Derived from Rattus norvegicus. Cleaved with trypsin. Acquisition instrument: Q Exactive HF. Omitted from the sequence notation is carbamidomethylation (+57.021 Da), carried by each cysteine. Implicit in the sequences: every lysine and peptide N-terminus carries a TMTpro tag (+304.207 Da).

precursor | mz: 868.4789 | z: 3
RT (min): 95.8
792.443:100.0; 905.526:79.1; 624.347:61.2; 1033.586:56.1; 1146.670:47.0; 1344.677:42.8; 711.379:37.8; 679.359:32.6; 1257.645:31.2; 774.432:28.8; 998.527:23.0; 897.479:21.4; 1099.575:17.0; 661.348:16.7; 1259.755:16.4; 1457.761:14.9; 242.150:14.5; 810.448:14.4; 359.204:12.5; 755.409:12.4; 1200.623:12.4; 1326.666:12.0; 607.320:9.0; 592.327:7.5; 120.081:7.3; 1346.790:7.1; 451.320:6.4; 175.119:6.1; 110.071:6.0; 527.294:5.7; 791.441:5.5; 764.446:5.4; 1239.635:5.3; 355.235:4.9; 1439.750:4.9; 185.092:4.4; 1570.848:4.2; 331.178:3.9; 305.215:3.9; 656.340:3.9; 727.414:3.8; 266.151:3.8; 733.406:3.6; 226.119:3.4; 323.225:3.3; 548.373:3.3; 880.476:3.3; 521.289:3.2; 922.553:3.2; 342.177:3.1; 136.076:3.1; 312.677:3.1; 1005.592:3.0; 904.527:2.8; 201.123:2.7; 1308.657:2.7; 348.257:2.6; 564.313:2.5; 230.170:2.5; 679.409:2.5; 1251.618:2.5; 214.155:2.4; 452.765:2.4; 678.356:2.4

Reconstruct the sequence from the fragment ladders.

The precursor is at m/z 868.4789, its charge is 3+, and its neutral mass is 2602.415 Da.

The y-ion series, read from the C-terminus, with a start of 19.018 (water plus a proton):
y1 175.119: +156.101 = R
y3 359.204: +184.085 = a mass that would fit P + S
y5 527.294: +168.090 = a mass that would fit A + P
y6 624.347: +97.053 = P
y7 711.379: +87.032 = S
y8 810.448: +99.069 = V
y9 897.479: +87.031 = S
y10 998.527: +101.048 = T
y11 1099.575: +101.048 = T
y12 1200.623: +101.048 = T
y13 1257.645: +57.022 = G
y14 1344.677: +87.032 = S
y15 1457.761: +113.084 = L/I
y16 1570.848: +113.087 = L/I
Delta (MH+ - last y): 1032.57 = residues left unassigned

b series from the N-terminal end, starting value H+ (1.007):
b2 521.289: +520.282 = a mass that would fit D + T, or E + S, after taking off the terminal +304.21
b3 592.327: +71.038 = A
b4 679.359: +87.032 = S
b5 792.443: +113.084 = L/I
b6 905.526: +113.083 = L/I
b7 1033.586: +128.060 = Q
b8 1146.670: +113.084 = L/I
b9 1259.755: +113.085 = L/I
b10 1346.790: +87.035 = S

That gives (520.282 Da)ASLLQLLSGTTTSVSP(168.090 Da)(184.085 Da)R; these steps do not settle the rest. L is written for L/I.

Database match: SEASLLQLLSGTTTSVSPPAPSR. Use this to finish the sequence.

[+304.2071]-SE accounts for the 520.282 gap (calc. 520.282).
PA accounts for the 168.090 gap (calc. 168.090).
PS accounts for the 184.085 gap (calc. 184.085).
Calculated mass 2602.414 Da; observed 2602.415 Da.

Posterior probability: 99%
Assigned peaks: b5 (792.443); b6 (905.526); y6 (624.347); b7 (1033.586); b8 (1146.670); y14 (1344.677); y7 (711.379); b4 (679.359); y13 (1257.645); b5-H2O (774.432); y10 (998.527); y9 (897.479); y11 (1099.575); b4-H2O (661.348); b9 (1259.755); y15 (1457.761); internal-LQ (242.150); y8 (810.448); y3 (359.204); y12 (1200.623); y14-H2O (1326.666); y6-NH3 (607.320); b3 (592.327); b10 (1346.790); y1 (175.119); y5 (527.294); a5 (764.446); y13-H2O (1239.635); internal-LLQ (355.235); y15-H2O (1439.750); internal-SP (185.092); y16 (1570.848); cleaved tag (305.215); internal-PPA (266.151); b2 (521.289); y3-NH3 (342.177); y6(2+) (312.677); a7 (1005.592); internal-SL (201.123); internal-LQ-CO (214.155)